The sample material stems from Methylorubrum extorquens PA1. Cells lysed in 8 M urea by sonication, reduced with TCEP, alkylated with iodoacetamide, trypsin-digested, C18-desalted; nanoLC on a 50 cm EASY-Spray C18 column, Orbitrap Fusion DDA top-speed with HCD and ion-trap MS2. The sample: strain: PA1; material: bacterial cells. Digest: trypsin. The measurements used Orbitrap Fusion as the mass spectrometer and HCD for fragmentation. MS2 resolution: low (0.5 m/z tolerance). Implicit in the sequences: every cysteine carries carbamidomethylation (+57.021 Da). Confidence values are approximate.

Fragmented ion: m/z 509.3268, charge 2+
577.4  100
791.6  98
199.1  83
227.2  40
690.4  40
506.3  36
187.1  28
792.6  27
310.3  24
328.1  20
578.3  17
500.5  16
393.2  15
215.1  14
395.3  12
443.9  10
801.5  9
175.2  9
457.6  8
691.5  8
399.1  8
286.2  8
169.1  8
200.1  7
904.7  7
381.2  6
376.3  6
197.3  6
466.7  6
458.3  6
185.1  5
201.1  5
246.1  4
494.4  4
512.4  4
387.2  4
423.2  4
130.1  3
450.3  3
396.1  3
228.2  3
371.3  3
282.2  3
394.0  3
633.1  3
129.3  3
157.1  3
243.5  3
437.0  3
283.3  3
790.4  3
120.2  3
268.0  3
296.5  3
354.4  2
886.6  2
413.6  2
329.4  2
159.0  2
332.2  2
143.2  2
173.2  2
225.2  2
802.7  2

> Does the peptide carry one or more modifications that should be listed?
The answer is no.

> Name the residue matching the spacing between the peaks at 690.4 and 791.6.
The spacing comes out at 101.2. That corresponds to threonine (T), residue mass 101.0.

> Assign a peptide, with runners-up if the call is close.
LLTIAIFAR
Certainty: 0.99
Other candidates: none

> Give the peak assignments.
  120.2 imm. F
  157.1 y1-H2O+
  175.2 y1+
  199.1 a2+
  227.2 b2+
  246.1 y2+
  310.3 b3-H2O+
  328.1 b3+
  376.3 y3-NH3+
  393.2 y3+
  394.0 y3+ isotope
  443.9 y8-H2O++
  494.4 b5-H2O+
  500.5 precursor-H2O++
  506.3 y4+
  512.4 b5+
  577.4 y5+
  578.3 y5+ isotope
  690.4 y6+
  691.5 y6+ isotope
  791.6 y7+
  792.6 y7+ isotope
  886.6 y8-H2O+
  904.7 y8+

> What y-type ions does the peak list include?
y1, y2, y3, y4, y5, y6, y7 and y8.